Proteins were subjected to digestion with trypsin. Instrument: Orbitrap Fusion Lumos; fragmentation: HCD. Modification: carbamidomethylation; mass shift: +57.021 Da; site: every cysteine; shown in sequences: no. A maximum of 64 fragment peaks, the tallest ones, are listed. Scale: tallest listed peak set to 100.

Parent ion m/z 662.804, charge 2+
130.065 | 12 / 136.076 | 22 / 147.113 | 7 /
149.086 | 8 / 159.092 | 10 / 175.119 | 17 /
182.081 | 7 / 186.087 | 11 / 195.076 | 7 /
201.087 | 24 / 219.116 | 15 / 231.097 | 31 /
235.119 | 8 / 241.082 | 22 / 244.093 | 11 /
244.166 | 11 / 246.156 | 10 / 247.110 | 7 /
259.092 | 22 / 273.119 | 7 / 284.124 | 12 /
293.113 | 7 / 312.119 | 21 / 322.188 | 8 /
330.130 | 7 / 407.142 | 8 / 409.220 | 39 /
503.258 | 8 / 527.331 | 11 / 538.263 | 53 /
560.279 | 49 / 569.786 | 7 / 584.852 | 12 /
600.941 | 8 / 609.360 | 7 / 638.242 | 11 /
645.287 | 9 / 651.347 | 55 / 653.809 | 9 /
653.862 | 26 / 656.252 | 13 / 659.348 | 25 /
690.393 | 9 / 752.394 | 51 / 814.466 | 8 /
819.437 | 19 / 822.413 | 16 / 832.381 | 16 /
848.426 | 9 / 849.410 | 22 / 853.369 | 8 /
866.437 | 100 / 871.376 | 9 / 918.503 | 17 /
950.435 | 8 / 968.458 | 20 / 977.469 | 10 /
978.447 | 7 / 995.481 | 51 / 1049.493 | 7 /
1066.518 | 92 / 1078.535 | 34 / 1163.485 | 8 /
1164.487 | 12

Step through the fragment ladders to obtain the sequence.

The precursor is at m/z 662.804, its charge is 2+, and its neutral mass is 1323.593 Da.

y ions read from the C-terminal end; the starting point is water plus a proton (19.018):
y1 175.119: +156.101 = R
y2 322.188: +147.069 = F
y3 409.220: +87.032 = S
y4 538.263: +129.043 = a mass that would fit E
y5 651.347: +113.084 = L/I
y6 752.394: +101.047 = T
y7 866.437: +114.043 = N
y8 995.481: +129.044 = E
y9 1066.518: +71.037 = A
How far from the last y ion to MH+? 258.08 = a mass that would fit E + E

With a proton (1.007) as the starting point, the b ladder from the N-terminus reads:
b2 259.092: +258.085 = a mass that would fit E + E
b3 330.130: +71.038 = A

Combined: [258.085 Da]AENTL[129.043 Da]SFR. These steps give only the mass of each gap. L = Leu or Ile.

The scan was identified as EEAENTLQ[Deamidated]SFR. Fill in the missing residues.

258.085: EE, 258.085 by calculation
129.043: Q[Deamidated], 129.043 by calculation
Peptide mass: 1323.594 Da (calculated).

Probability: 0.99
Fragment annotation: 175.119: y1; 201.087: EA internal; 231.097: a2; 241.082: b2-H2O; 244.093: EN internal; 259.092: b2; 312.119: b3-H2O; 322.188: y2; 330.130: b3; 409.220: y3; 538.263: y4; 651.347: y5; 656.252: b6-H2O; 752.394: y6; 848.426: y7-H2O; 849.410: y7-NH3; 866.437: y7; 977.469: y8-H2O; 978.447: y8-NH3; 995.481: y8; 1049.493: y9-NH3; 1066.518: y9